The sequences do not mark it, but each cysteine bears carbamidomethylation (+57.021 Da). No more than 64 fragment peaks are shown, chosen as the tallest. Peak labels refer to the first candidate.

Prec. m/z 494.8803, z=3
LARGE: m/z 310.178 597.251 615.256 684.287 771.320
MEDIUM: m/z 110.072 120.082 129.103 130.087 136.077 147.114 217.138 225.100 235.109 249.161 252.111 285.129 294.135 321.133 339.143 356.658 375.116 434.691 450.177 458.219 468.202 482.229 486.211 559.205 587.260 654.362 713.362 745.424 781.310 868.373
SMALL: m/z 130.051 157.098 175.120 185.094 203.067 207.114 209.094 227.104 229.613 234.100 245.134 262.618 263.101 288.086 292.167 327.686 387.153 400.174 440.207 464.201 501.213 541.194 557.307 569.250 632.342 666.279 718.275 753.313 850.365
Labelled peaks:
147.114 y1+ +K
310.178 y2+ +Y
482.229 y4+ +GD
597.251 y5+ +D
684.287 y6+ +S
771.320 y7+ +S
868.373 y8+ +P
434.691 y8++
252.111 b3+ +GGH
339.143 b4+ +S
486.211 b5+ +F
615.256 b6+ +E
356.658 b7++ +P
400.174 b8++ +S
129.103 y1-H2O+
130.087 y1-NH3+
292.167 y2-H2O+
666.279 y6-H2O+
753.313 y7-H2O+
850.365 y8-H2O+
234.100 b3-H2O+
321.133 b4-H2O+
468.202 b5-H2O+
458.219 a5+
587.260 a6+
157.098 int. PS-CO
185.094 int. PS
203.067 int. SD
207.114 int. SF-CO
209.094 int. EP-H2O
225.100 int. HS
227.104 int. EP
235.109 int. SF
288.086 int. DGD
375.116 int. SDGD
387.153 int. PSSD
501.213 int. HSFE
559.205 int. PSSDGD
110.072 immonium H
120.082 immonium F
136.077 immonium Y
Ranked matches: {"GGHSFEPSSDGDYK": "99%"}
PTMs: none
Elemental formula: C63H87N17O25
Error: +8.9 ppm
Matched intensity: 79%
Source protein: Homeobox protein aristaless-like 3 (ALX3, O95076)
Species: Homo sapiens
Observed mass: 1481.619 Da
Order not fixed by the main ion series: G1-H3, G11-D12

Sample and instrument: Source organism: Homo sapiens. Fragmentation by HCD.